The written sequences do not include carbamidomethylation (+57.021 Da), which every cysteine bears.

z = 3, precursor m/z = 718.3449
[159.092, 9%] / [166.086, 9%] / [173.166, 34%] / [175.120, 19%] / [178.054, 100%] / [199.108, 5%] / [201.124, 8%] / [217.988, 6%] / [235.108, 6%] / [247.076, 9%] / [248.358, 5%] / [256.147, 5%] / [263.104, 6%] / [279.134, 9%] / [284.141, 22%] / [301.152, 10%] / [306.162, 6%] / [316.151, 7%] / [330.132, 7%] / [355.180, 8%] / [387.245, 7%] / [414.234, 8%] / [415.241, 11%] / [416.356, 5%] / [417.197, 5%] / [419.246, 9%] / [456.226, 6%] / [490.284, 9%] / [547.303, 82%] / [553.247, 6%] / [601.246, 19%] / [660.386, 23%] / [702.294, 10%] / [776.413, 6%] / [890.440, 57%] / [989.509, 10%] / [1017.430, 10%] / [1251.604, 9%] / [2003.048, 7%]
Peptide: MDPWATSIDFVDDLGAIMR - high
Mods: none; Chemical formula: C95H145N23O30S2; Monoisotopic mass: 2151.9969 Da; Bonds covered: 13 of 18; Peptide ends: one end was not made by the enzyme; Residues the ladder does not order: M1-D2, P3-A5, S7-I8
Ions assigned:
159.092	immonium W
175.120	y1
201.124	int(SI)
235.108	int(DF-CO)
247.076	b2
256.147	int(PW-CO)
263.104	int(DF)
284.141	int(PW)
306.162	y2
316.151	int(SID)
330.132	int(VDD)
355.180	int(PWA)
417.197	int(TSID)
419.246	y3
456.226	int(PWAT)
490.284	y4
547.303	y5
601.246	b5
660.386	y6
702.294	b6
890.440	y8
989.509	y9
1017.430	b9
1251.604	y11

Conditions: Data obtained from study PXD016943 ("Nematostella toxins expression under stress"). The sample was prepared from Nematostella vectensis. The study asks how abiotic stress affects venom (toxin) production in the sea anemone Nematostella vectensis from populations along a latitudinal cline. For proteomics, female polyps from a Massachusetts and a North Carolina population were exposed to a combined stress (heat, salinity, UV) or kept at control conditions, and their proteomes were compared by label-free quantification, with control and stress samples run in pairs and technical triplicates. Experimental condition: material: whole polyps (3 females pooled); strain: North Carolina population; treatment: control (20 °C, normal conditions). Digestion protease: trypsin. Setup: Q Exactive, HCD.